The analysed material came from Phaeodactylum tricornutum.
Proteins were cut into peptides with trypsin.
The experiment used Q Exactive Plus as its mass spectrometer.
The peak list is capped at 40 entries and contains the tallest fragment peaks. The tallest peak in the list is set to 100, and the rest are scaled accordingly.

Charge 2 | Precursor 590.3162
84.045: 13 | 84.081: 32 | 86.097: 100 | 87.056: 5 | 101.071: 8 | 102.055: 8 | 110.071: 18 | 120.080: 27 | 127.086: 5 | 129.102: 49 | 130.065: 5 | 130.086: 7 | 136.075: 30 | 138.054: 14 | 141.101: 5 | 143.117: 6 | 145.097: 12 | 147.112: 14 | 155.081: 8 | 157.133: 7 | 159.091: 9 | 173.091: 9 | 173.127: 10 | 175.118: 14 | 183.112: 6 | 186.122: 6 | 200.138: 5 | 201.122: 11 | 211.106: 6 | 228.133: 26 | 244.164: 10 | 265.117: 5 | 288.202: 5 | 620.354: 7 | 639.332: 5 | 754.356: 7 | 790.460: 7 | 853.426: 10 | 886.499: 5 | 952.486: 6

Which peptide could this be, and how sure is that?
* INVVDTDYLK (0.99)

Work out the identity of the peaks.
84.081 = K-17 immonium, 86.097 = L/I immonium, 87.056 = N immonium, 129.102 = y1-18, 130.086 = y1-17, 136.075 = Y immonium, 147.112 = y1, 200.138 = a2, 211.106 = b2-17, 228.133 = b2, 639.332 = y5, 754.356 = y6, 853.426 = y7, 952.486 = y8